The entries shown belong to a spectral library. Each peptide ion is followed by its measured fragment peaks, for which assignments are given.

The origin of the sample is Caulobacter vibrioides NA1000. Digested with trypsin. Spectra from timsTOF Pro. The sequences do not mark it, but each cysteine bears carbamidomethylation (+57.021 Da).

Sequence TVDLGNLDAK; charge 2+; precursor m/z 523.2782
```
268.126 / 178;
286.157 / 338;
297.183 / 178;
298.135 / 196 = b3-H2O;
316.125 / 223;
316.134 / 313;
316.146 / 1254 = b3;
333.175 / 462 = y3;
334.174 / 221;
383.152 / 227;
400.168 / 211;
400.180 / 675 = internal DLGN;
428.252 / 340 = y4-H2O;
447.265 / 174;
458.222 / 172;
469.267 / 192;
471.472 / 217;
472.231 / 180;
473.254 / 184;
485.270 / 415;
513.265 / 638;
560.299 / 395 = y5;
582.275 / 170;
586.239 / 198;
586.335 / 170;
595.287 / 178;
602.317 / 186;
611.268 / 245;
617.322 / 3442 = y6;
629.299 / 174;
682.280 / 170;
699.321 / 295;
730.407 / 2937 = y7;
733.430 / 196;
800.462 / 221;
827.414 / 876 = y8-H2O;
845.433 / 10000 = y8;
847.494 / 182;
943.497 / 403;
1045.550 / 434 = prec
```
P(correct): 99%

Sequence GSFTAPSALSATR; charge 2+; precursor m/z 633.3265
```
274.117 / 268 = b3-H2O;
281.121 / 142;
299.130 / 327;
302.147 / 136;
317.140 / 177;
348.152 / 114;
357.153 / 115;
375.165 / 581 = b4-H2O;
383.167 / 177;
391.191 / 127;
393.174 / 467 = b4;
400.197 / 135;
401.181 / 432;
418.206 / 331;
419.190 / 216;
428.191 / 666;
434.234 / 291 = y4;
436.214 / 256;
446.201 / 1367 = b5-H2O;
464.211 / 578 = b5;
547.320 / 311 = y5;
618.357 / 265 = y6;
705.388 / 521 = y7;
784.427 / 322 = y8-H2O;
802.400 / 150;
802.441 / 10000 = y8;
873.477 / 1675 = y9;
974.524 / 779 = y10;
1103.580 / 193 = y11-H2O;
1121.595 / 199 = y11;
1229.625 / 252;
1247.634 / 672
```
P(correct): 99%

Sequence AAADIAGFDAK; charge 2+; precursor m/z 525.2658
```
214.117 / 192 = b3;
258.107 / 581 = internal AAD;
300.156 / 148 = internal ADI;
320.119 / 226;
329.144 / 1797 = b4;
333.173 / 954 = y3;
343.196 / 301;
348.167 / 136;
371.190 / 817 = internal AADI;
391.161 / 502 = internal AGFD;
396.229 / 184;
397.205 / 327;
414.231 / 735 = a5;
428.214 / 274;
434.197 / 175;
442.229 / 753 = b5;
450.392 / 144;
462.196 / 410;
480.241 / 217 = y4;
481.252 / 159;
504.239 / 255;
513.264 / 425 = b6;
516.213 / 225;
520.981 / 141;
537.265 / 4590 = y5;
542.264 / 138;
567.506 / 139;
590.297 / 163 = y6-H2O;
603.317 / 243;
608.303 / 10000 = y6;
609.363 / 210;
619.274 / 340;
721.389 / 3386 = y7;
836.412 / 4202 = y8;
836.451 / 193;
907.452 / 4751 = y9;
909.477 / 172;
978.488 / 862 = y10;
980.499 / 249;
1049.517 / 374 = prec
```
P(correct): 99%

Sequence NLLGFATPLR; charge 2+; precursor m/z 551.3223
```
275.133 / 236;
279.169 / 334 = y5^2;
313.221 / 334 = a3;
322.205 / 357;
323.200 / 282;
330.181 / 276;
341.215 / 1318 = b3;
368.226 / 795 = y3-NH3;
385.259 / 455 = y3;
386.242 / 443;
386.254 / 368;
408.775 / 311;
414.697 / 259;
432.222 / 558;
449.690 / 271;
486.301 / 1019 = y4;
500.300 / 484;
513.311 / 311;
533.803 / 322;
543.273 / 236;
543.812 / 351;
548.304 / 230;
557.337 / 2947 = y5;
565.324 / 276;
700.459 / 276;
704.407 / 3281 = y6;
706.427 / 305;
717.391 / 224 = b7;
739.370 / 495;
743.418 / 864 = y7-H2O;
744.382 / 294;
760.384 / 1042;
761.429 / 10000 = y7;
761.466 / 328;
763.450 / 265;
827.423 / 265;
856.501 / 426 = y8-H2O;
872.387 / 334;
874.519 / 5962 = y8;
875.556 / 224
```
P(correct): 99%

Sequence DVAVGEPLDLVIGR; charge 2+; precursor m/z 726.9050
```
207.110 / 449;
207.123 / 471;
215.101 / 1586 = b2;
243.649 / 384;
269.110 / 417;
272.118 / 422;
286.138 / 3345 = b3;
352.152 / 460;
357.215 / 379;
385.206 / 514 = b4;
401.222 / 449;
405.114 / 525;
436.174 / 519;
439.251 / 411 = internal PLDL;
442.232 / 471 = b5;
536.276 / 422;
543.270 / 482;
554.258 / 465;
557.373 / 1190 = y5;
562.680 / 390;
571.273 / 1548 = b6;
572.254 / 400;
585.342 / 698;
599.348 / 411;
604.784 / 438;
611.360 / 428;
625.309 / 601;
672.397 / 876 = y6;
785.477 / 557 = y7;
882.540 / 10000 = y8;
882.546 / 2776;
924.430 / 503;
953.500 / 482;
1011.580 / 1359 = y9;
1034.560 / 752;
1068.599 / 9136 = y10;
1068.644 / 509;
1131.085 / 406;
1167.667 / 460 = y11;
1168.693 / 557
```
P(correct): 99%